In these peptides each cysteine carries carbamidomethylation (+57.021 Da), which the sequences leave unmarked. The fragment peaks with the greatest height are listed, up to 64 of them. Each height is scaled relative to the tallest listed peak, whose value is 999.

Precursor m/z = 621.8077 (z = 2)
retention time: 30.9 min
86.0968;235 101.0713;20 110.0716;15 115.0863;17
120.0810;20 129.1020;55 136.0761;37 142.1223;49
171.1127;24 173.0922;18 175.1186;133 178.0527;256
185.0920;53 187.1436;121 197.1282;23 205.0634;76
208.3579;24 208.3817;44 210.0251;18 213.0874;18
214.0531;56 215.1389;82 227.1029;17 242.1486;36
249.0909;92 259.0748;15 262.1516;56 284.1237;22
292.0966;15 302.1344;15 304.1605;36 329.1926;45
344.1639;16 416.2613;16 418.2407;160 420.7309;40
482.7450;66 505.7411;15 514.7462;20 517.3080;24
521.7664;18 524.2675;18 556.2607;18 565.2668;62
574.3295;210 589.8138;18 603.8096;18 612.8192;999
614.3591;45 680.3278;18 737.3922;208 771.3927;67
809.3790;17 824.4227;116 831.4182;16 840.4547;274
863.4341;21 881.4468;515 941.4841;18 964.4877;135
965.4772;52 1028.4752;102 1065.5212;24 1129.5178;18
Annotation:
m/z 175.1186: y1 +R
m/z 262.1516: y2 +S
m/z 418.2407: y4 +GV
m/z 517.3080: y5 +V
m/z 574.3295: y6 +G
m/z 737.3922: y7 +Y
m/z 824.4227: y8 +S
m/z 881.4468: y9 +G
m/z 1028.4752: y10 +M[+15.9949]
m/z 514.7462: y10 2+
m/z 1129.5178: y11 +T
m/z 565.2668: y11 2+
m/z 215.1389: b2 +IT
m/z 863.4341: y9-H2O
m/z 964.4877: y10-CH4SO
m/z 482.7450: y10-CH4SO 2+
m/z 505.7411: y10-H2O 2+
m/z 556.2607: y11-H2O 2+
m/z 197.1282: b2-H2O
m/z 344.1639: b3-H2O
m/z 187.1436: a2
m/z 589.8138: prec-CH4SO 2+
m/z 205.0634: M[+15.9949]G internal
m/z 249.0909: TM[+15.9949] internal
m/z 292.0966: M[+15.9949]GS internal
m/z 86.0968: Imm-L/I
m/z 136.0761: Imm-Y
Hits:
1. ITM[+15.9949]GSYGVGVSR [90%]
Calculated monoisotopic mass: 1241.6074 Da; Bond coverage: 10 of 11; Organism: Amycolatopsis mediterranei; Residues the ladder does not order: G9-V10

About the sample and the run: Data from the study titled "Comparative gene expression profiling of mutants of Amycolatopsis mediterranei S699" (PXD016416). Organism of origin: Amycolatopsis mediterranei S699. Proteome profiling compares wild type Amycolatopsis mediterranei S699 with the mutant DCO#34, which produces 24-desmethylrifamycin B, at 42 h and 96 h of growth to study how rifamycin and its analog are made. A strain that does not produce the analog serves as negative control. Sample conditions: material: cells. The digesting enzyme was trypsin. MS instrument: Q Exactive.